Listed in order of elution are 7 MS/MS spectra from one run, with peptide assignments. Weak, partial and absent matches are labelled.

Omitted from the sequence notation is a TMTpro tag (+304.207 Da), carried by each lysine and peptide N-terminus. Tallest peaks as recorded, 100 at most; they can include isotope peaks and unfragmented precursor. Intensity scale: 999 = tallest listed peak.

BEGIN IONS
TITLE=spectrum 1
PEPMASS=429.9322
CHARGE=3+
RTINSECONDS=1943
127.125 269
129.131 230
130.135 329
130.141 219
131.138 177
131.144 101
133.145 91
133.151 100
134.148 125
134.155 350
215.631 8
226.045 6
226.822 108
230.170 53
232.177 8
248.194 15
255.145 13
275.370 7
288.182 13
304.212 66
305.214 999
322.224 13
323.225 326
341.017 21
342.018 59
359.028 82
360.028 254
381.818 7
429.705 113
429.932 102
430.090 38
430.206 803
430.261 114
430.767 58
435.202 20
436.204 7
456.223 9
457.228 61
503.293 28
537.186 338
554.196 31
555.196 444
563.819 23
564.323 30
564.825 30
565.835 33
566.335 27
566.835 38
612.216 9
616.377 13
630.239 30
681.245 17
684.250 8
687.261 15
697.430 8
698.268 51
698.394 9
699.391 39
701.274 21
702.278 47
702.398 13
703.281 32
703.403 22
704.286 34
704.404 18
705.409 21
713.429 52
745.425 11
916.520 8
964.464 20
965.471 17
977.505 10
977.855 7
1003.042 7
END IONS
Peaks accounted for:
503.293: y5
616.377: y6
713.429: y7
288.182: b2++
429.932: p+++
305.214: cleaved tag
127.125: tag reporter
129.131: tag reporter
130.135: tag reporter
130.141: tag reporter
131.138: tag reporter
131.144: tag reporter
133.145: tag reporter
133.151: tag reporter
134.148: tag reporter
134.155: tag reporter
Proposed peptide: NRPIGVTAR
Certainty: 0.55

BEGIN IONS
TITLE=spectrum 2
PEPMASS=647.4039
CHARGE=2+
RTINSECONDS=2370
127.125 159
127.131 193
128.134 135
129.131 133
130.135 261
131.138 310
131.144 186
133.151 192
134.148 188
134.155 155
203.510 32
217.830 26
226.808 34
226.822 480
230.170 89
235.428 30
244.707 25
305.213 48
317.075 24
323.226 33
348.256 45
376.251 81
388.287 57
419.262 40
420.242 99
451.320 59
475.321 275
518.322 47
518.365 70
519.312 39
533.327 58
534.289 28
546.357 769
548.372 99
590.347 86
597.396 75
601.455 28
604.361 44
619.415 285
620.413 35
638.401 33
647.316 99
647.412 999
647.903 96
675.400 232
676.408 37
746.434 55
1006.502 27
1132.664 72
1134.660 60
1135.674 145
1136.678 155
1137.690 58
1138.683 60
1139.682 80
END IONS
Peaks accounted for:
451.320: y1
619.415: y3
420.242: b1
533.327: b2
604.361: b3
675.400: b4
638.401: p-H2O++
305.213: cleaved tag
127.125: tag reporter
127.131: tag reporter
128.134: tag reporter
129.131: tag reporter
130.135: tag reporter
131.138: tag reporter
131.144: tag reporter
133.151: tag reporter
134.148: tag reporter
134.155: tag reporter
620.413: y3 isotope
676.408: b4 isotope
Proposed peptide: DLAAPAK
Certainty: 0.35

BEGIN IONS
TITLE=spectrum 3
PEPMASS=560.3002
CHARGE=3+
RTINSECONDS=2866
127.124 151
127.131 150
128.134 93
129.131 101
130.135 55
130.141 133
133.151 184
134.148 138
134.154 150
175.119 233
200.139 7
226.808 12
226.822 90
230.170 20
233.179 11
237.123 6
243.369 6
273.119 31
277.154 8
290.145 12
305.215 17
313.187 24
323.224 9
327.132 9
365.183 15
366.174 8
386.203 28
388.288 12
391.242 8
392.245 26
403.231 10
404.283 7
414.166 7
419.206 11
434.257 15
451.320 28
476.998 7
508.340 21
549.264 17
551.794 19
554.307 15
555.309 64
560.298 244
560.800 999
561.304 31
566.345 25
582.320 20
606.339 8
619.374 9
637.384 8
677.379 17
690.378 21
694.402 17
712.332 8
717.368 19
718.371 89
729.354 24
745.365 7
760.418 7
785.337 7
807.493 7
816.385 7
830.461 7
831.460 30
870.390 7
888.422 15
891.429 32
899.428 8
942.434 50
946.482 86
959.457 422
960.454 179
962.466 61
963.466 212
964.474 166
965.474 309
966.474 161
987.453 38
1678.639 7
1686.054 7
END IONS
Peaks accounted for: none
Proposed peptide: none found

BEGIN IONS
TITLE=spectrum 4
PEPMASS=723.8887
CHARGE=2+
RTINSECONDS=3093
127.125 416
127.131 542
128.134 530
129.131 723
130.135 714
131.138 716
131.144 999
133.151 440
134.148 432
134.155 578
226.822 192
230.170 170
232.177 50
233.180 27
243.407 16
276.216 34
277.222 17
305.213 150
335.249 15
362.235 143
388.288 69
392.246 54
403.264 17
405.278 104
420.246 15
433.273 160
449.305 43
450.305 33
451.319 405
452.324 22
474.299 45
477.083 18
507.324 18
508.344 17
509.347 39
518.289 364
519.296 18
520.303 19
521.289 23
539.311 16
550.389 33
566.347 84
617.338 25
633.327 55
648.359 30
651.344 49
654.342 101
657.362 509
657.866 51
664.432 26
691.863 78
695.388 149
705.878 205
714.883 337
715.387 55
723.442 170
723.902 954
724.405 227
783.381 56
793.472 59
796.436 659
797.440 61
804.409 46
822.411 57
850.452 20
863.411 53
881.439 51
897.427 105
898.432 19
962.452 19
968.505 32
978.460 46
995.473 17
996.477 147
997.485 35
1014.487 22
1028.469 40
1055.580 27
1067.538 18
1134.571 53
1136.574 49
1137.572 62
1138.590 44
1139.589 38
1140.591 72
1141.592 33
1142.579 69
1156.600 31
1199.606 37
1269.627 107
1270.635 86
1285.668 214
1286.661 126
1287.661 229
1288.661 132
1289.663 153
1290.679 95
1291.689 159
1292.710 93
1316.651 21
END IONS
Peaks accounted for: none
Proposed peptide: no reliable match
A peptide near this m/z would explain some peaks: SFDENVK/2 at m/z 723.91, with y1 451.319, b2 539.311, y2 550.389, b3 654.342, y3 664.432, b4 783.381, y4 793.472, b5 897.427

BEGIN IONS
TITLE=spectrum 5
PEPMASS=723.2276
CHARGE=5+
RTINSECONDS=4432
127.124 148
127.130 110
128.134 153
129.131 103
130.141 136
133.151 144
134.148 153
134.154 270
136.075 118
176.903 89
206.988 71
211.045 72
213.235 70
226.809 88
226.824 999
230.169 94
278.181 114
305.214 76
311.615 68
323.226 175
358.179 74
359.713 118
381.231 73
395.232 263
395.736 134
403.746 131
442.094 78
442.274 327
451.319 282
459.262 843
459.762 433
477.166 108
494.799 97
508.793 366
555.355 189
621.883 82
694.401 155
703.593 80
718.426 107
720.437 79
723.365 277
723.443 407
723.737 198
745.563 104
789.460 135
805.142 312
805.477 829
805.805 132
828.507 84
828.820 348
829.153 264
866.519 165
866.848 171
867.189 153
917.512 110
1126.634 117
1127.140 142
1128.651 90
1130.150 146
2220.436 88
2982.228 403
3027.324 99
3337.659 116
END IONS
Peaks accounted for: none
Proposed peptide: unknown

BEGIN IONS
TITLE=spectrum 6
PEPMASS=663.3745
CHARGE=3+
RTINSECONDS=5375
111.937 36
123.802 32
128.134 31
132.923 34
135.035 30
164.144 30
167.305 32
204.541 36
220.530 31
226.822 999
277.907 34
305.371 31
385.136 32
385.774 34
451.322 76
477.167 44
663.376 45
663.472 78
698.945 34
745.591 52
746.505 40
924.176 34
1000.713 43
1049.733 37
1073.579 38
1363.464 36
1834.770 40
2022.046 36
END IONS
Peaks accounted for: none
Proposed peptide: none found

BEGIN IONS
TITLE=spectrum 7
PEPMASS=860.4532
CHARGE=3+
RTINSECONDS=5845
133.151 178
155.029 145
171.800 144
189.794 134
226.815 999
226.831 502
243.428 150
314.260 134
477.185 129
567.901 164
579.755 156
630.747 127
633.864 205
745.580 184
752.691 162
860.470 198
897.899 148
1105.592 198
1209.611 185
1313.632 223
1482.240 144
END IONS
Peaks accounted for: none
Proposed peptide: unknown

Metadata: Biological source: Bdellovibrio bacteriovorus HD100. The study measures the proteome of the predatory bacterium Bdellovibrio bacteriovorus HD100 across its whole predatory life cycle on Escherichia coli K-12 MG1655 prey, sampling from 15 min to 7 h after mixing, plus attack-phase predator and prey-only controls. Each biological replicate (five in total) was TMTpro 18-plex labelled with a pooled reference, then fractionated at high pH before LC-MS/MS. The digestion used trypsin. Instrument of acquisition: Orbitrap Fusion Lumos.